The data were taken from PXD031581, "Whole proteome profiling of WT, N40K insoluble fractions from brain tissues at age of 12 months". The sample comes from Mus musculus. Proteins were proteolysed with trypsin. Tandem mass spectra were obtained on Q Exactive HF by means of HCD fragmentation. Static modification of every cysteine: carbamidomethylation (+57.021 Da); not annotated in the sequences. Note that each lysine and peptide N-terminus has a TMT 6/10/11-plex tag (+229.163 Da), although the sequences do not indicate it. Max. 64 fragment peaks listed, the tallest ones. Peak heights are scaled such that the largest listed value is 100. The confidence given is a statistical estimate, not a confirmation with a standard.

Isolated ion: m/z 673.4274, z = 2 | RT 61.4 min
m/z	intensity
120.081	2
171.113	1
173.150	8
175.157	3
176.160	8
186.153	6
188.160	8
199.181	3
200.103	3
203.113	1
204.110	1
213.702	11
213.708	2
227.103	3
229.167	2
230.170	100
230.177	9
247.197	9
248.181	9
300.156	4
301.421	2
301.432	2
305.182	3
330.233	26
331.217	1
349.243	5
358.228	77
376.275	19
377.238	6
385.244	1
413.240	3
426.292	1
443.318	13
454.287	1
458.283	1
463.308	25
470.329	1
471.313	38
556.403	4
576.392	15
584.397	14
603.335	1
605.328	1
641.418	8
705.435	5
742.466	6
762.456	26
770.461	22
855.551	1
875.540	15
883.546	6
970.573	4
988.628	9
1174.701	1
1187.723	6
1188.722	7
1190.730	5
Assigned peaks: 376.28 is y1 +K, 463.31 is y2 +S, 576.39 is y3 +I, 705.44 is y4 +E, 762.46 is y5 +G, 875.54 is y6 +I, 988.63 is y7 +I, 358.23 is b1 +Q, 471.31 is b2 +I, 584.40 is b3 +I, 641.42 is b4 +G, 770.46 is b5 +E, 883.55 is b6 +I, 970.57 is b7 +S, 454.29 is b2-NH3, 330.23 is a1, 443.32 is a2, 556.40 is a3, 742.47 is a5, 855.55 is a6, 171.11 is int. IG, 300.16 is int. IGE, 413.24 is int. IIGE, 230.17 is whole tag
Match: QIIGEISK
Conf.: 0.99
Modifications: only the fixed ones; Mass error: +1.5 ppm; Intensity explained: 76%; Bonds covered: 7 of 7; Order not shown by the fragments: none